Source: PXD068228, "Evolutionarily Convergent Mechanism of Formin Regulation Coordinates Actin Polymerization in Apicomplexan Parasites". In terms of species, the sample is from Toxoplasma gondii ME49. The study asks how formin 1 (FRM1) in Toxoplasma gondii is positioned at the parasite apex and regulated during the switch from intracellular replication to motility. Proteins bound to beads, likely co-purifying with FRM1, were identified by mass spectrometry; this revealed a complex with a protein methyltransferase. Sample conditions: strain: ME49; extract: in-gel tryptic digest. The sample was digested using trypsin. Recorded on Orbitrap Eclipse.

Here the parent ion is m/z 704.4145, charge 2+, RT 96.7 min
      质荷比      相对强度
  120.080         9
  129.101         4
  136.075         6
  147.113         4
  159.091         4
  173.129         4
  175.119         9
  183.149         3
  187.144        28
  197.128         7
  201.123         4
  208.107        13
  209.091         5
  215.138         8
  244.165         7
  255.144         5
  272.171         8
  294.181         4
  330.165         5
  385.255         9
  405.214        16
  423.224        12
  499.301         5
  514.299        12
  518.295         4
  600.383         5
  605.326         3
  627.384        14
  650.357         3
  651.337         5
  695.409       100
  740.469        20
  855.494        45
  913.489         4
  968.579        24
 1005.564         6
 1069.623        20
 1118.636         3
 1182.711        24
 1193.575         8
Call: QPLTLDLIELPR (secure, 99%)
Elemental formula: C64H110N16O19
Theoretical neutral mass: 1406.8133 Da
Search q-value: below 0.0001
Taxon: Toxoplasma gondii
Order taken from the database: Q1-P2
Fragment ions:
y1	175.119
y2	272.171
y3	385.255
y4	514.299
y5	627.384
y6	740.469
y7	855.494
y8	968.579
y9	1069.623
y10	1182.711
y2-NH3	255.144
b2-H2O	208.107
b2-NH3	209.091
b4-NH3	423.224
b6-H2O	650.357
b6-NH3	651.337
b9-H2O	1005.564
b10-H2O	1118.636
prec-H2O++	695.409
int LT-CO	187.144
int LT-H2O	197.128
int LT	215.138
int TLD	330.165